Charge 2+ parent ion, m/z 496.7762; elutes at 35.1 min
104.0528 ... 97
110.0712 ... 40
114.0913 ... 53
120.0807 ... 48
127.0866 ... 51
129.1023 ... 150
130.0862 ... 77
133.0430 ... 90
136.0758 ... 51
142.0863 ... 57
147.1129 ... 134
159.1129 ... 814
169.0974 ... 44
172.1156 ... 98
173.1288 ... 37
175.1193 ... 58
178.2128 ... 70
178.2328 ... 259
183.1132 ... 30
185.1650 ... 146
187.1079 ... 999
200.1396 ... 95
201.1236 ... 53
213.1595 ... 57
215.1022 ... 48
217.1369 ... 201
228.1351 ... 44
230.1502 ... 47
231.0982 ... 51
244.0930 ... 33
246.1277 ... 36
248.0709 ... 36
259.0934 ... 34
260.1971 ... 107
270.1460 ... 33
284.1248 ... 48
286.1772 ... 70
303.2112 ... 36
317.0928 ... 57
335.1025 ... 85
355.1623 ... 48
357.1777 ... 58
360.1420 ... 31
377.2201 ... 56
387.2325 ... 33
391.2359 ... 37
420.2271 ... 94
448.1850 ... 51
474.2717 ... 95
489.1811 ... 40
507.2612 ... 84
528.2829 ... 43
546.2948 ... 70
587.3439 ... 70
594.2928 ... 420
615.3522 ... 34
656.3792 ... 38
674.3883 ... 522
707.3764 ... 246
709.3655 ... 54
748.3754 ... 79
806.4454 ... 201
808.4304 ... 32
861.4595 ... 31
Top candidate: SVVISSC(+57.02)LK
Confidence: 0.99
Chemical formula: C42H77N11O14S
Precursor error: +0.6 ppm
Share of listed intensity explained: 58%
Bonds covered: 7 of 8
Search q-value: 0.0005
Order taken from the database: S1-V2
Peak annotations: 129.10 is y1-H2O, 130.09 is y1-NH3, 133.04 is immonium C(cam), 147.11 is y1, 159.11 is a2, 169.10 is b2-H2O, 173.13 is IS-CO internal, 183.11 is IS-H2O internal, 185.17 is VI-CO internal, 187.11 is b2, 201.12 is IS internal, 213.16 is VI internal, 248.07 is SC(+57.02) internal, 260.20 is y2, 286.18 is b3, 317.09 is SSC(+57.02)-H2O internal, 335.10 is SSC(+57.02) internal, 420.23 is y3, 448.19 is ISSC(+57.02) internal, 507.26 is y4, 594.29 is y5, 707.38 is y6, 806.45 is y7

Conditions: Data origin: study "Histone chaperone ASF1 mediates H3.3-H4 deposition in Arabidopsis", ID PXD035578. The analysed material came from Arabidopsis thaliana. Protease for the digest: trypsin. Peptide fragmentation: HCD.